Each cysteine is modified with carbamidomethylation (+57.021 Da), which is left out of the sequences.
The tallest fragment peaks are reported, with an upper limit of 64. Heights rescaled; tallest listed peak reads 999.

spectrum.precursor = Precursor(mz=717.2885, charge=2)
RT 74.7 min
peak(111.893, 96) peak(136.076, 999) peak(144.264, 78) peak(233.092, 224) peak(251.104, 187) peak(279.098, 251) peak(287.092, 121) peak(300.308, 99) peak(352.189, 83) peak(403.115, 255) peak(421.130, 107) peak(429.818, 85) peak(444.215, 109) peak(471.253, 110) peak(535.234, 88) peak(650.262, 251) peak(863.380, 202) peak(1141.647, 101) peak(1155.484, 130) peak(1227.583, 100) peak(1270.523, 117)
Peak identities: 136.076: imm(Y) | 251.104: a2 | 279.098: b2 | 535.234: y5 | 650.262: y6 | 863.380: y8 | 1155.484: y10 | 1270.523: y11
Putative peptide: YDYENVDSDDAK
Confidence: fairly high, 90%
Modified residues: none
Error: -0.4 ppm
Explained intensity: 59%
Cleavages seen: 5 of 11
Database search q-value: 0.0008
Protein's organism: Physcomitrium patens
Residues whose order the peaks leave open: Y3-E4, N5-V6, S8-K12

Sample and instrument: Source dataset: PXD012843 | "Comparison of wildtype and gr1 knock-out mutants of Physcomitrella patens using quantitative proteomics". The sample was obtained from Physcomitrium patens. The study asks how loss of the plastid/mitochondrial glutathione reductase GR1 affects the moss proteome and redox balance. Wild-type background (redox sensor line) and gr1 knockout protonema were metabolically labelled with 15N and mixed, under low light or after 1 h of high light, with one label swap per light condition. Recorded for this sample: material: protonema; treatment: low light; mixed genotypes: wild type background (plastid roGFP2 sensor line) and gr1 knockout. The protease used was trypsin. For these measurements the instrument was Q Exactive and fragmentation was done by HCD.